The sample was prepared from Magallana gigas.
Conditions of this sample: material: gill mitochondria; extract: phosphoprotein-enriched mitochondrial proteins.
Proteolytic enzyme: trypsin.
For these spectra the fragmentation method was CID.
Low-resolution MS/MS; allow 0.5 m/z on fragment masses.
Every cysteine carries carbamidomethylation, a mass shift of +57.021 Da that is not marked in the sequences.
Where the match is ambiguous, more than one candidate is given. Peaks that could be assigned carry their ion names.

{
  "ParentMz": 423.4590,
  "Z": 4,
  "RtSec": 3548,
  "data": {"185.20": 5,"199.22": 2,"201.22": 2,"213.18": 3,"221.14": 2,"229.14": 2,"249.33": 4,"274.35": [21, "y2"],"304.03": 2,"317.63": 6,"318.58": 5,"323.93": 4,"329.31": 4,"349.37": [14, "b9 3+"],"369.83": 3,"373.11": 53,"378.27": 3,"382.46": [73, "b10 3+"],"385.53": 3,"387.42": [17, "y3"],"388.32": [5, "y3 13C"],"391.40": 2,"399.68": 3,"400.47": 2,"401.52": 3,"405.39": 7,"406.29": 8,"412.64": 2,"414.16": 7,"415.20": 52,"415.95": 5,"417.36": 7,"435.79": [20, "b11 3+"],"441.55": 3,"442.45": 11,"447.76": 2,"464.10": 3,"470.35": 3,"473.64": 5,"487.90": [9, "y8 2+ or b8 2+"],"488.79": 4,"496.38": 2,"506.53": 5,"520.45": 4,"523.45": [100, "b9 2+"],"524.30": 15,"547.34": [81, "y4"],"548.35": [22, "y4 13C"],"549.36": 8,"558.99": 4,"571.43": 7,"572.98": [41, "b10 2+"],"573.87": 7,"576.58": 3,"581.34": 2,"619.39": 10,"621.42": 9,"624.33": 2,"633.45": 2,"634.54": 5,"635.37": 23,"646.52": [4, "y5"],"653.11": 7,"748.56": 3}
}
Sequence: LHDHDVPCAVCLVR (50%) or IHDHDVPCAVCLVR (50%)
Precursor neutral mass: 1689.807 Da